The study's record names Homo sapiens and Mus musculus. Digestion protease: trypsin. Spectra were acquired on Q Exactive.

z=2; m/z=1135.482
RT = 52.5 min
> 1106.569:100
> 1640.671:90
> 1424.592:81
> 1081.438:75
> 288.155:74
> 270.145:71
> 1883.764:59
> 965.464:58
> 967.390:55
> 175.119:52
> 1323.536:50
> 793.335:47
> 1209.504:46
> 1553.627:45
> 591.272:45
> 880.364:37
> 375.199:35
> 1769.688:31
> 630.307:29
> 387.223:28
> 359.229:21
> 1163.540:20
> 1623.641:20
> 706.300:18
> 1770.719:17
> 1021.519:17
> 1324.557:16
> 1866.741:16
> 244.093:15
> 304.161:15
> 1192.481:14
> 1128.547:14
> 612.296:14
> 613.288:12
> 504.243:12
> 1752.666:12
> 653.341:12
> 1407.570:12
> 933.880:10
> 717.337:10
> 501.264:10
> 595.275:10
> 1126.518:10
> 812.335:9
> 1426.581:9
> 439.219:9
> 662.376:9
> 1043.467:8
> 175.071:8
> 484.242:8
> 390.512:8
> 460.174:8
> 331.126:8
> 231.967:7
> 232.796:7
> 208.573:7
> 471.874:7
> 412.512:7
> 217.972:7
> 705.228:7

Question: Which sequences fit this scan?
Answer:
* SSLVNESETNQNSSSDSEAER (prob. 0.99)

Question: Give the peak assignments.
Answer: 175.119 [y1], 304.161 [y2], 375.199 [y3], 504.243 [y4], 591.272 [y5], 706.300 [y6], 793.335 [y7], 880.364 [y8], 967.390 [y9], 1081.438 [y10], 1209.504 [y11], 1323.536 [y12], 1424.592 [y13], 1553.627 [y14], 1640.671 [y15], 1769.688 [y16], 1883.764 [y17], 175.071 [b2], 288.155 [b3], 387.223 [b4], 501.264 [b5], 630.307 [b6], 717.337 [b7], 1192.481 [y11-NH3], 1407.570 [y13-NH3], 1623.641 [y15-NH3], 1752.666 [y16-NH3], 1866.741 [y17-NH3], 270.145 [b3-H2O], 484.242 [b5-NH3], 612.296 [b6-H2O], 613.288 [b6-NH3], 1043.467 [b10-H2O], 359.229 [a4], 244.093 [internal NE], 331.126 [internal NES]

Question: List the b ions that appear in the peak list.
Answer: b2, b3, b4, b5, b6 and b7.

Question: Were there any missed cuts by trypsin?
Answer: No missed cleavages.